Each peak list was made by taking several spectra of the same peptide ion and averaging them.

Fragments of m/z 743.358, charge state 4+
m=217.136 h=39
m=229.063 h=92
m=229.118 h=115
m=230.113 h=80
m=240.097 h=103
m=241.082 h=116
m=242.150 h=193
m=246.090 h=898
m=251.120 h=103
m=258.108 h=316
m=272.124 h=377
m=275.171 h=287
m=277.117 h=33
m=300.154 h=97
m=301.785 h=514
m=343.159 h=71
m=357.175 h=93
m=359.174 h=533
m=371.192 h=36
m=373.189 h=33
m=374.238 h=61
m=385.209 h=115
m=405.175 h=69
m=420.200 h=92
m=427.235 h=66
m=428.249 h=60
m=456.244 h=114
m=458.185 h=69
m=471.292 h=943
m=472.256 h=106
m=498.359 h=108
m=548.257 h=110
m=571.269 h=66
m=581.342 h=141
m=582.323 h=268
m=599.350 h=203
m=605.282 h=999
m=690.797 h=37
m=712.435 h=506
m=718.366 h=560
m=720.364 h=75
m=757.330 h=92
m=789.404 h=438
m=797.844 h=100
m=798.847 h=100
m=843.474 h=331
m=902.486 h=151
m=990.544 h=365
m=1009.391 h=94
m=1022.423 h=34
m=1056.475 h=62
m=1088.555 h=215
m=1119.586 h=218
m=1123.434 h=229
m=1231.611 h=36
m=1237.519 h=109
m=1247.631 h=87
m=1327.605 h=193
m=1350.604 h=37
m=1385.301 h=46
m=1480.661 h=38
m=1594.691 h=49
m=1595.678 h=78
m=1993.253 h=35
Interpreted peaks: y(3) +GAK 275.171, y(4) +V 374.238, y(5) +P 471.292, y(6) +Q 599.350, y(7) +I 712.435, b(2) +MN 246.090, b(3) +I 359.174, b(4) +I 472.256, b(13)^2 690.797, b(15) +VD 1594.691, b(15)^2 797.844, b(19)^2 1056.475, y(6)-NH3 582.323, b(2)-NH3 229.063, int. DIQ 357.175, int. IQE 371.192, int. QEF 405.175, int. VDIQ 456.244, b(15) 13C 1595.678
Putative peptide: MNIINGGEHADNNVDIQEFM(ox)IQPVGAK, 0.65; or MNIINGGEH(ox)ADNNVDIQEFMIQPVGAK, 0.25
Protein: Enolase (eno, P0A6P9)
Location: 151-177
Protein's organism: Escherichia coli

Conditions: Sample: Escherichia coli. Which fragmentation method? HCD.